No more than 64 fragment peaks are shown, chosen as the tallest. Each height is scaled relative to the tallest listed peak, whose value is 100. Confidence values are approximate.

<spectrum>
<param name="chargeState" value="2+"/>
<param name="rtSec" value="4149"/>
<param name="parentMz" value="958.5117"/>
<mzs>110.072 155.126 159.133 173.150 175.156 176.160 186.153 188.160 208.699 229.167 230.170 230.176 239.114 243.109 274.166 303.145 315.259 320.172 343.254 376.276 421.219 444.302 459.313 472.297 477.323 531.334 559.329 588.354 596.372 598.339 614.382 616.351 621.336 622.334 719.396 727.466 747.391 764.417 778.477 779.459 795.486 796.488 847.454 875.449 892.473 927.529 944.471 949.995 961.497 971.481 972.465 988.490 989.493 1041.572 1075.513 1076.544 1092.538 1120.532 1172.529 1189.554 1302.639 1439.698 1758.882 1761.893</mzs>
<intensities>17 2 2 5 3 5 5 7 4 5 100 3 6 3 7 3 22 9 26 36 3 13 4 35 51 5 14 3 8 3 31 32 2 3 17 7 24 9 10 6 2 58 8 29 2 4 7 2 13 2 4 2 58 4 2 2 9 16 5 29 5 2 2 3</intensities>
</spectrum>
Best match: [TMT6plex]-LESGMQNMS[Dehydrated]IHTK[TMT6plex]
Conf.: 90%
Mods: a TMT 6/10/11-plex tag on the N-terminus, dehydration on S9 and a TMT 6/10/11-plex tag on K13 | Elemental formula: C76[13C]8H140N20[15N]2O24S2 | Mass error: +1.4 ppm | Bond coverage: 12 of 12 | Organism: Homo sapiens | Measured neutral mass: 1915.009 Da | Residues the ladder does not order: none
Peak identities:
tag ion: 230.170
y5: 796.488
b7: 989.493
y2: 477.323
y1: 376.276
b2: 472.297
b4: 616.351
y3: 614.382
b6: 875.449
b9: 1189.554
b1: 343.254
b5: 747.391
a1: 315.259
immonium H: 110.072
a5: 719.396
b8: 1120.532
b3: 559.329
a7: 961.497
a2: 444.302
y5-H2O: 778.477
int(S[Dehydrated]IH): 320.172
a8: 1092.538
a6: 847.454
y3-H2O: 596.372
y4: 727.466
y5-NH3: 779.459
int(HT): 239.114
b10: 1302.639
a3: 531.334
b9-NH3: 1172.529
y6: 927.529
y2-H2O: 459.313
b7-NH3: 972.465
y7: 1041.572
int(S[Dehydrated]IHT): 421.219
int(QN): 243.109
b4-H2O: 598.339
a4: 588.354
b7-H2O: 971.481
precursor-NH3++: 949.995
b11: 1439.698

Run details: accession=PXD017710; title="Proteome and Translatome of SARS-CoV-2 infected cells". The specimen is from Homo sapiens. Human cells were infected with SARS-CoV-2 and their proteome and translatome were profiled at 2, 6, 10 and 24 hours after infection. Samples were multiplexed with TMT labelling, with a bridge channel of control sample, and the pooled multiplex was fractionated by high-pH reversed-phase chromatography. Experimental condition: run type: fraction series; material: cells; fraction: 7. The digesting enzyme was trypsin. Instrument used: Q Exactive HF. Fragmentation used: HCD.